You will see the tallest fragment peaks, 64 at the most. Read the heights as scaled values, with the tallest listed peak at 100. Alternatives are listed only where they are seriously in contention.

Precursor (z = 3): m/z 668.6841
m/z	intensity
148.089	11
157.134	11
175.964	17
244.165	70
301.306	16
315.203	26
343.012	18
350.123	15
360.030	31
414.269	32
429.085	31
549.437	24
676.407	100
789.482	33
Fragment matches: a2 (157.134); y2 (244.165); y3 (315.203); y4 (414.269); y6 (676.407); y7 (789.482)
Likeliest peptide: ALEQALEEMAEIYVVAPK [strong]
Calculated mass: 2003.0285 Da; Intensity explained: 63%; From protein: 5'-nucleotidase SurE (surE, O25584); Protein positions: 19-36; Organism: Helicobacter pylori; Order not fixed by the main ion series: A1-E11, Y13-V14, P17-K18

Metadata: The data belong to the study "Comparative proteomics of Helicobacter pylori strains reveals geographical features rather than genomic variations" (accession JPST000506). Digest: trypsin.